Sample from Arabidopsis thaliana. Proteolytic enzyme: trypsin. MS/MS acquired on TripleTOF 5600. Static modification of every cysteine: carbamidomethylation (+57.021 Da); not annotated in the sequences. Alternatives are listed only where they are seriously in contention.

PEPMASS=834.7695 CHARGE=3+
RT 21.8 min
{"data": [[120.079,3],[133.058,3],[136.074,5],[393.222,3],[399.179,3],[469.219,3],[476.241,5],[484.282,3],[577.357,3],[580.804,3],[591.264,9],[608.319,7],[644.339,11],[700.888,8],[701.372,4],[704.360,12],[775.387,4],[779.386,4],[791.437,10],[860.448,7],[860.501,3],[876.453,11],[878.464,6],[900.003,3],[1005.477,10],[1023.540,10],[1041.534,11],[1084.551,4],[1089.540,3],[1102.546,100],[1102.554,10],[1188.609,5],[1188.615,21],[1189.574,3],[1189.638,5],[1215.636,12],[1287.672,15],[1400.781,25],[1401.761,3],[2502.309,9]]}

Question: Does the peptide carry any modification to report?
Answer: No, there is none to report.

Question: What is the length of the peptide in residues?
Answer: The peptide is 23 residues long.

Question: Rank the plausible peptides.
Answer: VGVHIADVSYFVLPETALDTEAR, probability 99%

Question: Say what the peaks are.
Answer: 120.08 = F immonium, 136.07 = Y immonium, 393.22 = b4, 476.24 = y4, 577.36 = b6, 591.26 = y5, 608.32 = y11(2+), 644.34 = b12(2+), 700.89 = b13(2+), 704.36 = y6, 775.39 = y7, 791.44 = b8, 860.45 = b9-H2O, 876.45 = y8, 878.46 = b9, 1005.48 = y9, 1023.54 = b10-H2O, 1041.53 = b10, 1102.55 = y10, 1188.61 = b11, 1215.64 = y11, 1287.67 = b12, 1400.78 = b13

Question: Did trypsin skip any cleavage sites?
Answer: None present.

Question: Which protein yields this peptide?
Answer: Inactive exonuclease DIS3L2 (SOV, Q0WPN0), residues 511 to 533 (not unique: other genes encoding it, 1).